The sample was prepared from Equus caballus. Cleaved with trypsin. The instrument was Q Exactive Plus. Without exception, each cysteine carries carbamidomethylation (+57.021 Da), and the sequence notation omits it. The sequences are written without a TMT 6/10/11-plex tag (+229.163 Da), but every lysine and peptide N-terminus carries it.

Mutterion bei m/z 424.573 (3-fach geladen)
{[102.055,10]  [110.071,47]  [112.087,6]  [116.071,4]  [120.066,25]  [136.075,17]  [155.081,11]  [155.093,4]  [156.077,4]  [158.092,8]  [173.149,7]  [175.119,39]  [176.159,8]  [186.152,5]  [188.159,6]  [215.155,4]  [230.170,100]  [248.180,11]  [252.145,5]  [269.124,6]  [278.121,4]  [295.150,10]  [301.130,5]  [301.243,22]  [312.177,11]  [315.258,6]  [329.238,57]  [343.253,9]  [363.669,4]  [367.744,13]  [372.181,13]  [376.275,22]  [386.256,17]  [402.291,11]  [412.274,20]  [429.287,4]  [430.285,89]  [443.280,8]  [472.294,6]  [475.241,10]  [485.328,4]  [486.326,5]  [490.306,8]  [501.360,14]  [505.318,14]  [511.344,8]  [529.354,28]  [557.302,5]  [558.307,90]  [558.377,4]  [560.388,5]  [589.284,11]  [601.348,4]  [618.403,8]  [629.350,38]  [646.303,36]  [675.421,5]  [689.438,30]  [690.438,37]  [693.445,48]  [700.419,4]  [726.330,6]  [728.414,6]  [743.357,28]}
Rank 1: VTVPGNYHR
Probability: 99%
Mods: only the fixed ones
Monoisotopic mass: 1270.6985 Da
Intensity explained: 54%
Backbone bonds with an ion: 8 of 8
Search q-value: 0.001
Protein: Fc gamma binding protein (FCGBP, A0A3Q2I7S8)
Location: 1079-1087
Organism: Equus caballus
Observed mass: 1270.697 Da
Residues the ladder does not order: none
What each peak is: [(110.071, "imm(H)"), (112.087, "imm(R-NH3)"), (136.075, "imm(Y)"), (155.081, "internal PG"), (158.092, "y1-NH3"), (175.119, "y1"), (230.170, "tag ion"), (269.124, "internal PGN"), (301.130, "internal YH"), (301.243, "a1"), (312.177, "y2"), (329.238, "b1"), (363.669, "y6-NH3^2"), (372.181, "y6^2"), (402.291, "a2"), (412.274, "b2-H2O"), (430.285, "b2"), (475.241, "y3"), (501.360, "a3"), (511.344, "b3-H2O"), (529.354, "b3"), (589.284, "y4"), (646.303, "y5"), (726.330, "y6-NH3"), (743.357, "y6")]